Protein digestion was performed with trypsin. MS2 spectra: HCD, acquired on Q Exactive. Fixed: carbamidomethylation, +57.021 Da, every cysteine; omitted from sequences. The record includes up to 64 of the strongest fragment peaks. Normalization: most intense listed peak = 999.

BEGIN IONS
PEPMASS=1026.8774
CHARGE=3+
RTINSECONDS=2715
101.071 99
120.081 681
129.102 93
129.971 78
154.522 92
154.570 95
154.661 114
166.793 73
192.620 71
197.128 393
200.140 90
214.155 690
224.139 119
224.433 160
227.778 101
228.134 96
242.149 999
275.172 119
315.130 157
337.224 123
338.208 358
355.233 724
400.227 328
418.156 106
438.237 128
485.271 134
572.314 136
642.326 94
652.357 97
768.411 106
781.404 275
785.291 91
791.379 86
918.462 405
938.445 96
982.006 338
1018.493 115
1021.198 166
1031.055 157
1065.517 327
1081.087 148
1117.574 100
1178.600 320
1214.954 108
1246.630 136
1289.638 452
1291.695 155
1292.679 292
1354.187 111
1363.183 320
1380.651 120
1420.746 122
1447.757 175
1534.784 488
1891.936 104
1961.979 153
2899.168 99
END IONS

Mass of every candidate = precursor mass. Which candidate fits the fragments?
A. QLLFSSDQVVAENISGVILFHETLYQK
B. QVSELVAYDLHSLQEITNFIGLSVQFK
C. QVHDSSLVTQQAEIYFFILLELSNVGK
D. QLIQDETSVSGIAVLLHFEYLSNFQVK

Choice A (QLLFSSDQVVAENISGVILFHETLYQK).

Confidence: 0.99
Annotated peaks:
242.149	b2
355.233	b3
214.155	a2
120.081	Imm-F
918.462	y7
338.208	b3-17
1065.517	y8
1178.600	y9
781.404	y6
1447.757	y12
1021.198	p-17^3
315.130	internal-AEN
1031.055	y18^2
1291.695	y10
572.314	b5-17
485.271	b4-17
438.237	y3
337.224	b3-18
224.139	b2-18
275.172	y2
1354.187	y24-17^2
418.156	internal-SSDQ
1117.574	b10
101.071	a1
652.357	y5
228.134	internal-QV
129.102	y1-18
200.140	internal-QV-28
791.379	b7